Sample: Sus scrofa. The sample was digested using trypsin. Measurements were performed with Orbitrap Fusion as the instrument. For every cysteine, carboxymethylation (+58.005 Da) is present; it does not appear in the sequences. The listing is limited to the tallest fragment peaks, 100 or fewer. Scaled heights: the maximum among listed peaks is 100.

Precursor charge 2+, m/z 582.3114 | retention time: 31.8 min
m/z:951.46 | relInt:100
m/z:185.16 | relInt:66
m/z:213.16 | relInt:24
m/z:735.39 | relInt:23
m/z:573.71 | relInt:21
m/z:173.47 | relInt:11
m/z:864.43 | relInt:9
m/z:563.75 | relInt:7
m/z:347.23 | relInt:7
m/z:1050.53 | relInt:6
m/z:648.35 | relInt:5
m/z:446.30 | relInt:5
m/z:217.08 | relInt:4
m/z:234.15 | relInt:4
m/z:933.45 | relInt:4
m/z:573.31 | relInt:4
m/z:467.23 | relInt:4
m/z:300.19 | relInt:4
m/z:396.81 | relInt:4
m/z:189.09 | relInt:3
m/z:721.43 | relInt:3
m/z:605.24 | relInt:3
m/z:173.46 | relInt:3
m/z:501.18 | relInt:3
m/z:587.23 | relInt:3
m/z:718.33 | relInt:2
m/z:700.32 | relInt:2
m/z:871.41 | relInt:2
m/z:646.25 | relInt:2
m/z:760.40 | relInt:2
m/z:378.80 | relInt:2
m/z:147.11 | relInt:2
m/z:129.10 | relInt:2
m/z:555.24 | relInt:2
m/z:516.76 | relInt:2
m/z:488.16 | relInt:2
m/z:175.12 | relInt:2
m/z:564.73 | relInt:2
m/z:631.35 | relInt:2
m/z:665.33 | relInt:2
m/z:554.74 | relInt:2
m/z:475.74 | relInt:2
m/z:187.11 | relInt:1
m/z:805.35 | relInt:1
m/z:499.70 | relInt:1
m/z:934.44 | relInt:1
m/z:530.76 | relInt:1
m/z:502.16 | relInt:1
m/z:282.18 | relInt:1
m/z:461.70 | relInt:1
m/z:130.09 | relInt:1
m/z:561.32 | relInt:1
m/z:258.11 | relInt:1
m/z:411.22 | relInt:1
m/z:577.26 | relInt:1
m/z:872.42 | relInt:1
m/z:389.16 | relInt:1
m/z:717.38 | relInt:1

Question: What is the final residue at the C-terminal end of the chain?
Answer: K (lysine).

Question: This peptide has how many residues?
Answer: Number of residues: 11.

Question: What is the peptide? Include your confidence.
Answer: LVSESSDVLSK
Probability correct: 99%

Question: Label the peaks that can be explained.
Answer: {"129.10": "y1-H2O", "130.09": "y1-NH3", "147.11": "y1", "185.16": "a2", "187.11": "int VS", "189.09": "int SE-CO", "213.16": "b2", "217.08": "int SE", "234.15": "y2", "282.18": "b3-H2O", "300.19": "b3", "347.23": "y3", "389.16": "int SSDV", "411.22": "b4-H2O", "446.30": "y4", "467.23": "y9-H2O²⁺", "516.76": "y10-H2O²⁺", "561.32": "y5", "573.31": "precursor-H2O²⁺", "648.35": "y6", "700.32": "b7-H2O", "717.38": "y7-H2O", "718.33": "b7", "735.39": "y7", "864.43": "y8", "933.45": "y9-H2O", "934.44": "y9-NH3", "951.46": "y9", "1050.53": "y10"}

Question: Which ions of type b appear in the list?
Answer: b2, b3 and b7.

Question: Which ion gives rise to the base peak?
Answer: m/z 951.46 is identified as y9, representing the last 9 residues (SESSDVLSK), charge 1+.

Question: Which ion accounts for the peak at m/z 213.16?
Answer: m/z 213.16: b2, the first 2 residues (LV), charge 1+.